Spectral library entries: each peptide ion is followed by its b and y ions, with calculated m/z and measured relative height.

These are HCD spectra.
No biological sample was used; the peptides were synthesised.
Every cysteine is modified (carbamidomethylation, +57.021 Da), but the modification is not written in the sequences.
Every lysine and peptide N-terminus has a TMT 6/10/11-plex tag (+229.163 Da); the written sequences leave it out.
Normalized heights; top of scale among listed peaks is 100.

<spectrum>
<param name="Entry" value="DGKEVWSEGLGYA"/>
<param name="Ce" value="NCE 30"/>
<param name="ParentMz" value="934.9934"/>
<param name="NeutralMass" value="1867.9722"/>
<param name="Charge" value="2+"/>
<peak_mz>253.118 310.140 345.197 402.219 423.224 480.245 587.337 609.288 630.853 695.374 696.320 723.885 759.477 780.427 808.938 882.399 888.519 890.470 987.588 1173.667 1260.699 1389.741 1446.763 1524.790 1559.847 1616.868</peak_mz>
<relInt>10 5 31 1 2 1 26 1 20 53 1 99 2 74 100 1 8 38 9 5 3 3 2 4 1 1</relInt>
<annotation>"y2" "y3" "b1" "b2" "y4" "y5" "b6++" "y6" "b7++" "b8++" "y7" "b9++" "b3" "b10++" "b11++" "y8" "b4" "b12++" "b5" "b6" "b7" "b8" "b9" "y12" "b10" "b11"</annotation>
</spectrum>

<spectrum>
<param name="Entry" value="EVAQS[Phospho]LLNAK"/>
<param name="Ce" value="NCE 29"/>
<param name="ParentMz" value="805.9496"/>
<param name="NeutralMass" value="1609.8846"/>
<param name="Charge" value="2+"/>
<peak_mz>359.213 376.276 447.313 458.281 529.318 561.356 657.377 674.440 787.524 954.522 1050.543 1153.618 1164.586 1252.686</peak_mz>
<relInt>100 65 49 78 58 56 48 37 43 9 7 10 5 7</relInt>
<annotation>"b1" "y1" "y2" "b2" "b3" "y3" "b4" "y4" "y5" "y6" "b7" "y8" "b8" "y9"</annotation>
</spectrum>

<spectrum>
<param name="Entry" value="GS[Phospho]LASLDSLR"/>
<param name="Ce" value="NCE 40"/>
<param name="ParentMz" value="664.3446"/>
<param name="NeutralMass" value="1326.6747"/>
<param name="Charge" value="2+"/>
<peak_mz>175.119 287.192 288.203 375.235 454.190 490.262 603.346 638.311 690.378 761.415 874.499 953.454</peak_mz>
<relInt>82 19 26 100 6 4 8 8 8 10 20 3</relInt>
<annotation>"y1" "b1" "y2" "y3" "b2" "y4" "y5" "b4" "y6" "y7" "y8" "b7"</annotation>
</spectrum>

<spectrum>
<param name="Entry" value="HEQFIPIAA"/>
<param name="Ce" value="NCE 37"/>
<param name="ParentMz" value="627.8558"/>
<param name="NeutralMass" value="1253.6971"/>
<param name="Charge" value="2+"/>
<peak_mz>161.092 274.176 367.229 371.229 386.203 442.745 491.271 496.272 624.330 771.399 884.483 1094.620</peak_mz>
<relInt>11 4 15 30 86 16 6 19 59 100 53 1</relInt>
<annotation>"y2" "y3" "b1" "y4" "b4++" "b5++" "b6++" "b2" "b3" "b4" "b5" "b7"</annotation>
</spectrum>

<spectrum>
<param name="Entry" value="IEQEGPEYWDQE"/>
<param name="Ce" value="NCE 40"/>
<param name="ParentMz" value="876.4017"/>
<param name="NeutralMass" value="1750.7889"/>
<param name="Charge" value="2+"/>
<peak_mz>148.060 276.119 343.254 391.146 472.297 600.355 729.398 786.419 883.472 1012.515 1175.578</peak_mz>
<relInt>7 11 53 4 79 67 85 100 10 85 17</relInt>
<annotation>"y1" "y2" "b1" "y3" "b2" "b3" "b4" "b5" "b6" "b7" "b8"</annotation>
</spectrum>

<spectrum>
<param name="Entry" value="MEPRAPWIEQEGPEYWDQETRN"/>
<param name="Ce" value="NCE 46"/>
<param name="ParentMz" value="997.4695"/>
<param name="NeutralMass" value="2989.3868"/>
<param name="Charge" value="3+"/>
<peak_mz>133.061 289.162 361.211 372.207 390.210 407.726 456.252 490.253 519.252 549.292 587.306 605.834 647.311 670.355 734.384 743.407 762.338 798.906 814.444 827.416 940.464 948.417 1097.576 1111.480 1339.703 1394.597</peak_mz>
<relInt>9 7 47 35 31 5 6 100 4 16 7 9 35 15 10 10 9 9 4 9 2 6 5 4 2 4</relInt>
<annotation>"y1" "y2" "b1" "b4++" "y3" "b5++" "b6++" "b2" "y4" "b7++" "b3" "b8++" "y5" "b9++" "b10++" "b4" "y6" "b11++" "b5" "b12++" "b14++" "y7" "b7" "y8" "b9" "y11"</annotation>
</spectrum>

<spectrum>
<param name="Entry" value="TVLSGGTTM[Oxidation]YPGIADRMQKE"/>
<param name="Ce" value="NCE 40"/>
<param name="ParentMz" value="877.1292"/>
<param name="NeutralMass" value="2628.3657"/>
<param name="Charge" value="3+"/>
<peak_mz>148.060 331.218 430.286 460.763 505.318 543.370 610.337 630.402 633.377 687.374 744.445 764.417 768.906 845.493 920.518 946.541 1106.583 1373.741</peak_mz>
<relInt>2 100 84 26 18 51 7 22 14 26 29 12 7 21 11 16 5 16</relInt>
<annotation>"y1" "b1" "b2" "y5++" "y2" "b3" "y8++" "b4" "y3" "y10++" "b6" "y4" "y11++" "b7" "y5" "b8" "y7" "y10"</annotation>
</spectrum>

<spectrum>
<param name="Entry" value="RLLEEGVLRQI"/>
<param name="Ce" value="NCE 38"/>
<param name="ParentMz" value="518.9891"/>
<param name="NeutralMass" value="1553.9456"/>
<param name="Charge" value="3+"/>
<peak_mz>132.102 193.639 250.181 306.723 371.245 416.262 435.766 464.277 513.811 529.346 570.353 628.414 648.404 685.436 814.478 927.546 943.521 1026.615</peak_mz>
<relInt>7 21 7 7 43 29 36 43 100 50 50 14 14 64 29 7 14 7</relInt>
<annotation>"y1" "b1++" "b2++" "b3++" "b4++" "y3" "b5++" "b6++" "b7++" "y4" "b8++" "y5" "b9++" "y6" "y7" "b6" "y8" "b7"</annotation>
</spectrum>

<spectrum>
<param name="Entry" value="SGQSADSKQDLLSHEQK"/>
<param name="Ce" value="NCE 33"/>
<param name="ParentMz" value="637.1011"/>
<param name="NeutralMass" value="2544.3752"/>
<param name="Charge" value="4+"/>
<peak_mz>317.202 374.224 376.276 385.722 429.238 485.780 502.282 504.334 542.322 589.314 591.009 599.835 610.338 629.351 633.377 638.342 653.030 660.351 663.864 674.367 681.357 724.043 731.881 743.734 770.436 775.378 788.423 844.965 857.468 862.410 886.009 888.481 943.523 957.010 970.552 1021.531</peak_mz>
<relInt>3 1 27 57 37 7 7 66 29 6 49 2 18 16 89 17 1 6 2 6 46 13 100 3 19 35 49 50 22 1 1 53 3 3 4 1</relInt>
<annotation>"b1" "b2" "y1" "y4++" "y5++" "y6++" "b3" "y2" "y7++" "b4" "y11+++" "y8++" "b8++" "y12+++" "y3" "b14+++" "y13+++" "b5" "y9++" "b9++" "b15+++" "b16+++" "b10++" "y16+++" "y4" "b6" "b11++" "b12++" "y5" "b7" "y11++" "b13++" "y12++" "b14++" "y6" "b15++"</annotation>
</spectrum>

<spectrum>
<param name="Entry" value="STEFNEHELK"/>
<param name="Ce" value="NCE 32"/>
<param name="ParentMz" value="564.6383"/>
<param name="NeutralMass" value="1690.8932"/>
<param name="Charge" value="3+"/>
<peak_mz>317.202 376.276 378.234 418.250 442.756 489.360 499.777 537.756 547.292 573.311 602.278 618.402 658.820 688.356 694.361 755.461 808.404 884.504 937.446 998.547 1203.548</peak_mz>
<relInt>3 54 54 4 7 100 7 59 35 8 62 98 9 2 25 26 40 4 84 3 2</relInt>
<annotation>"b1" "y1" "y4++" "b2" "y5++" "y2" "y6++" "b7++" "b3" "y7++" "b8++" "y3" "b9++" "y9++" "b4" "y4" "b5" "y5" "b6" "y6" "b8"</annotation>
</spectrum>

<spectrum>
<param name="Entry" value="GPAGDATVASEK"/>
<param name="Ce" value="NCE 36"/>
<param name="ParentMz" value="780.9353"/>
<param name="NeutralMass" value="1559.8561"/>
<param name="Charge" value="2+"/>
<peak_mz>287.192 376.276 455.282 505.318 512.303 592.350 627.330 663.387 698.367 762.456 799.415 863.504 898.483 934.541 969.520 1049.568 1056.552 1106.589 1185.595 1274.679</peak_mz>
<relInt>37 53 19 20 11 38 100 45 20 26 31 24 30 65 30 10 9 17 21 25</relInt>
<annotation>"b1" "y1" "b3" "y2" "b4" "y3" "b5" "y4" "b6" "y5" "b7" "y6" "b8" "y7" "b9" "y8" "b10" "y9" "b11" "y11"</annotation>
</spectrum>